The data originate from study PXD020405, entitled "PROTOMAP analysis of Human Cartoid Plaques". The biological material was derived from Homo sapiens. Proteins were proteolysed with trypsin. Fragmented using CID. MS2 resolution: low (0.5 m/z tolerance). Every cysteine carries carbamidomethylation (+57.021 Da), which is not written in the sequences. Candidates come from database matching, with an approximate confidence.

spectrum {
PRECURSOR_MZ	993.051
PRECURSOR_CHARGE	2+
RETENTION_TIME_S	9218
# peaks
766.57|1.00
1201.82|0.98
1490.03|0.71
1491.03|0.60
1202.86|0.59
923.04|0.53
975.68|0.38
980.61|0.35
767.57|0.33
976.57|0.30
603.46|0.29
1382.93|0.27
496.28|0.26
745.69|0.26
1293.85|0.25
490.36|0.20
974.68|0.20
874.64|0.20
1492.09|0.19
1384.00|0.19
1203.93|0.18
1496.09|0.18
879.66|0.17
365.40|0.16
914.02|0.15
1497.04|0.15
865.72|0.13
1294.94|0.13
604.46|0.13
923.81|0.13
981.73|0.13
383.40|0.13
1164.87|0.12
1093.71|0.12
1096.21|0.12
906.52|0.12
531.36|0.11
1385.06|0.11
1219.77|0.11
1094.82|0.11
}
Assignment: (fo)-LPSGLPVSLLTLYLDNNK
Chance of being right: 85%
Close rivals: other 15%
Theoretical neutral mass: 1984.0881 Da | Matched intensity: 74% | Bonds covered: 9 of 17 | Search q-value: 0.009 | Protein match: Lumican (LUM, P51884) | Position in protein: 199-216 | Measured neutral mass: 1984.087 Da | Order not shown by the fragments: L1-G4, P6-V7, S8-L9, D15-K18
Peaks accounted for: 365.40 b4-18, 383.40 b4, 490.36 y4, 496.28 b5, 603.46 y5, 604.46 y5 isotope, 745.69 y13^2, 766.57 y6, 767.57 y6 isotope, 874.64 b9-18, 879.66 y7, 980.61 y8, 981.73 y8 isotope, 1093.71 y9, 1094.82 y9 isotope, 1201.82 b12-18, 1202.86 b12-18 isotope, 1219.77 b12, 1293.85 y11, 1294.94 y11 isotope, 1382.93 b13, 1384.00 b13 isotope, 1490.03 y13, 1491.03 y13 isotope, 1496.09 b14, 1497.04 b14 isotope